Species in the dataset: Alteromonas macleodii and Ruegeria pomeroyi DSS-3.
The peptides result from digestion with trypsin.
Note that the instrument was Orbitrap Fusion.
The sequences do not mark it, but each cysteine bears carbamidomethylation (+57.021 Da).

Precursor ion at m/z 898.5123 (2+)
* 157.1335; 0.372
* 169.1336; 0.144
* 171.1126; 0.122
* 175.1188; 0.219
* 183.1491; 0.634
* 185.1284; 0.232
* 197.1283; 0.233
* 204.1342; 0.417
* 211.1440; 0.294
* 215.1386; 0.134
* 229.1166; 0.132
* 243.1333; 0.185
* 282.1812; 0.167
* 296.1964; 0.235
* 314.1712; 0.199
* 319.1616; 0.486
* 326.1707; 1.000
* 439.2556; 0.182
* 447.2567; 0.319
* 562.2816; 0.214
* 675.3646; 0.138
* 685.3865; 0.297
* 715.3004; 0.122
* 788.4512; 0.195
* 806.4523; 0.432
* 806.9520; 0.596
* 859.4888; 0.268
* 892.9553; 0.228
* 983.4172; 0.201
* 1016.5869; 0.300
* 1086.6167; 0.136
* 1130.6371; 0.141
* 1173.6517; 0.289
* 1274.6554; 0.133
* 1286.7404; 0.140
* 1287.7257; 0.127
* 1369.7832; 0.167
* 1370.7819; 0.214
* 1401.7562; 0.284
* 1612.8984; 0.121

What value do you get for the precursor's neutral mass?
1795.010 Da [(m/z − 1.00728) × 2].

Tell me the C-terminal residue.
K, that is, lysine.

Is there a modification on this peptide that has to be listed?
Yes, modified as follows: deamidation on N15.

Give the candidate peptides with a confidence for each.
ALPIDLSNLALLDKN(+0.98)GK (confidence 99%)

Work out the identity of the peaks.
204.13 = y2, 319.16 = y3, 447.26 = y4, 562.28 = y5, 675.36 = y6, 788.45 = y7, 859.49 = y8, 1086.62 = y10, 1173.65 = y11, 1286.74 = y12, 1401.76 = y13, 806.45 = y15++, 185.13 = b2, 282.18 = b3, 157.13 = a2, 326.17 = int(PID), 439.26 = int(LPID), 806.95 = y15++ iso1

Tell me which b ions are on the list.
b2 and b3.

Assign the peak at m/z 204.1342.
m/z 204.1342 represents y2, namely the last 2 residues (GK), charge 1+.

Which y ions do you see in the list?
y2, y3, y4, y5, y6, y7, y8, y10, y11, y12, y13 and y15.